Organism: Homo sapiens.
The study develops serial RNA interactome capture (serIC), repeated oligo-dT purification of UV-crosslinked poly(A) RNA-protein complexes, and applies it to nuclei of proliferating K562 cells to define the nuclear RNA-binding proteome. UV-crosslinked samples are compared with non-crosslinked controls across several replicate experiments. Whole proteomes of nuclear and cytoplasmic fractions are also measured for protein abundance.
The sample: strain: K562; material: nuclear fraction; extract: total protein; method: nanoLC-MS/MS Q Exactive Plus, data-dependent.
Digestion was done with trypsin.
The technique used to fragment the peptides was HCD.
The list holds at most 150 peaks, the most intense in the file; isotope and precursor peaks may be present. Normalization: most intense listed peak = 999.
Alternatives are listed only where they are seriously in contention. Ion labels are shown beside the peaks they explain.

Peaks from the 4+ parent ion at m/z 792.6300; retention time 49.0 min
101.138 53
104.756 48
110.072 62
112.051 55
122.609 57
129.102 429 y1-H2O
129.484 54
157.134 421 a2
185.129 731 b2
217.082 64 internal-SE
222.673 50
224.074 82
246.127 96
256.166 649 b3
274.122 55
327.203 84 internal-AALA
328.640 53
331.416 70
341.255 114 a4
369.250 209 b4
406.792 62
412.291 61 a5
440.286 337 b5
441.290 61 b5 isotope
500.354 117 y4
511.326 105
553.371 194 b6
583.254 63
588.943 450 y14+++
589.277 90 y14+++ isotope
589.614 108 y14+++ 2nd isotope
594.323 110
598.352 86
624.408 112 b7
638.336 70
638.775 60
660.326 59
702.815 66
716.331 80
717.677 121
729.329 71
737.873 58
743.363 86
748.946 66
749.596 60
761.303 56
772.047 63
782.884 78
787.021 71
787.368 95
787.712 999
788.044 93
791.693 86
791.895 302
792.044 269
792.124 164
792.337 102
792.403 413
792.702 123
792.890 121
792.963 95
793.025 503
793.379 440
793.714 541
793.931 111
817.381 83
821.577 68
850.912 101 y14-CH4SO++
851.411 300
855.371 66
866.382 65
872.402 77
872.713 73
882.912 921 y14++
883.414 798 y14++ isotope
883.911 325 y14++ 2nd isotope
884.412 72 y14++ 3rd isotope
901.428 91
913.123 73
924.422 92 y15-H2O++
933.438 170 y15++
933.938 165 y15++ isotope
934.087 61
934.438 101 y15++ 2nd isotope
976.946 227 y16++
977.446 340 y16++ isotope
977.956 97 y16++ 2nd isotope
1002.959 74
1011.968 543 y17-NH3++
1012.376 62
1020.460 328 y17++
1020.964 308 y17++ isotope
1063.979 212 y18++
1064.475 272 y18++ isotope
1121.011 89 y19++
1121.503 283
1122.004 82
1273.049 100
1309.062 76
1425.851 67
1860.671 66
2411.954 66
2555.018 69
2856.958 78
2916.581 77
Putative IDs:
1) LAALALASSENSSSTPEEC(cam)EEM(ox)SEKPKKK [0.90]
Calculated monoisotopic mass: 3166.5010 Da; Bonds covered: 13 of 28; Taxon: Homo sapiens; Order not shown by the fragments: L1-A2, S8-E10, P16-K25, P26-K29